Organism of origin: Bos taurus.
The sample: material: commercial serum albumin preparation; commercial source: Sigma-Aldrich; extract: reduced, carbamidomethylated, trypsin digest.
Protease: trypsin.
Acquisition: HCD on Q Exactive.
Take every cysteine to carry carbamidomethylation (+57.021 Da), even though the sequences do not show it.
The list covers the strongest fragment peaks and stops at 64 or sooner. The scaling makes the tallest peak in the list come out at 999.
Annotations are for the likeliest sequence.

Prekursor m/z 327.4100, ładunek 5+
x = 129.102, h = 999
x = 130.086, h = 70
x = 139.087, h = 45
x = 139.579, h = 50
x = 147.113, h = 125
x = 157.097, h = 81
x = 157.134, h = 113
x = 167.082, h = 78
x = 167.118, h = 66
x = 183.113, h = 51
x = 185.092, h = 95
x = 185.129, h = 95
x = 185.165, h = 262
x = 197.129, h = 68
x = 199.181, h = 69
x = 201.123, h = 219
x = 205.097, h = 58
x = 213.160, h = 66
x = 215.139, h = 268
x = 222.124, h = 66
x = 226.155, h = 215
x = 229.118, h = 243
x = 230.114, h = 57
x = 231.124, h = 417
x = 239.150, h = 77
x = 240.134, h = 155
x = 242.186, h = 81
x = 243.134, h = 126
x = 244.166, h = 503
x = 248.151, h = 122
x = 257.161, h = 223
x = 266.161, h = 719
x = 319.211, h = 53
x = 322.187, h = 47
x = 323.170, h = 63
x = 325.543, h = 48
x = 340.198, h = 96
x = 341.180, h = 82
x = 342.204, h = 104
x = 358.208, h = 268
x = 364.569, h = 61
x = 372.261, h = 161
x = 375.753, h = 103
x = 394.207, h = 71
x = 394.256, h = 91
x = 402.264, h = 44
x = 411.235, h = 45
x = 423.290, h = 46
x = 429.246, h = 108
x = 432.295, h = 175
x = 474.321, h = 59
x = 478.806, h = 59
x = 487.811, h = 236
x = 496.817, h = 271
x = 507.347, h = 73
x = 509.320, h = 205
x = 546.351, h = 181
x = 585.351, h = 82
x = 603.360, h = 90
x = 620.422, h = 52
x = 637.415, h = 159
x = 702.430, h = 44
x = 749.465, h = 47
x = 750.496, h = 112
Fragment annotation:
147.113 → y1 +K
244.166 → y2 +P
372.261 → y3 +K
509.320 → y4 +H
637.415 → y5 +K
319.211 → y5²⁺
750.496 → y6 +L
375.753 → y6²⁺
432.295 → y7²⁺ +L
496.817 → y8²⁺ +E
546.351 → y9²⁺ +V
364.569 → y9³⁺
402.264 → y10³⁺ +L
257.161 → b2 +KQ
358.208 → b3 +T
429.246 → b4 +A
129.102 → y1-H2O
130.086 → y1-NH3
226.155 → y2-H2O
487.811 → y8-H2O²⁺
239.150 → b2-H2O
240.134 → b2-NH3
340.198 → b3-H2O
341.180 → b3-NH3
411.235 → b4-H2O
342.204 → LVE internal
394.256 → KHK internal
Match: KQTALVELLKHKPK
How sure: confident, 99%
Close rivals: nothing close
Chemical formula: C75H133N21O19
Monoisotopic mass: 1632.0087 Da
Cleavages seen: 12 of 13
Protein match: Albumin (ALB, P02769)
Position in protein: 548-561
Taxon: Bos taurus
Neutral mass: 1632.014 Da
Order taken from the database: K1-Q2